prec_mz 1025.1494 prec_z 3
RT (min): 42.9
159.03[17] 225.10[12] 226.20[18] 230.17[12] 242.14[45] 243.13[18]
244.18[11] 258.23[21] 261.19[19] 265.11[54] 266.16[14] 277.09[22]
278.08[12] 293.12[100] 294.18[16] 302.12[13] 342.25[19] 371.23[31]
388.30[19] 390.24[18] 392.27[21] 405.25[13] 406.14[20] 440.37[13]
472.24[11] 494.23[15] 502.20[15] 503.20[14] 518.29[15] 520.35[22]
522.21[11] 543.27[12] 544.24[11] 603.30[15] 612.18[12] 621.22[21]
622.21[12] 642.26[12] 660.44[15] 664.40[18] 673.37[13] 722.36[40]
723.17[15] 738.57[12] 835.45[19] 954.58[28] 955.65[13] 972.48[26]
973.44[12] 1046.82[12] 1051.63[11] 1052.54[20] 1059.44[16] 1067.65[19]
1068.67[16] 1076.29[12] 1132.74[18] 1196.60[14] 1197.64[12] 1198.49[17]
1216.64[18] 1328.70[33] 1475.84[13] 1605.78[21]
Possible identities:
1. YELQEFLQDTCVEFLENHITTQNMK | 99%
Mass error: +1.8 ppm
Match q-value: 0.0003
Protein's organism: Mus musculus
Measured neutral mass: 3072.426 Da
Stretches of unproven order: Y1-E2, Q4-F6, Q8-D9, T10-E13, L15-N17, N23-K25
Ion assignments:
265.11,a2
293.12,b2
392.27,y3
406.14,b3
502.20,y4-H2O
520.35,y4
603.30,y5-H2O or y15+++
621.22,y5
722.36,y6
723.17,y6 isotope
738.57,y12++
835.45,y7
954.58,y16++
972.48,y8
973.44,y8 isotope
1051.63,b17++ or b8
1076.29,y18++
1132.74,y19++
1328.70,y11
1475.84,y12

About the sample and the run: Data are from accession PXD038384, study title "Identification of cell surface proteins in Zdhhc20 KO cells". Organism: Mus musculus. Enzyme used for proteolysis: trypsin. Data were collected with HCD fragmentation on Orbitrap Fusion Lumos. The fragment scans are low resolution (about ±0.5 m/z).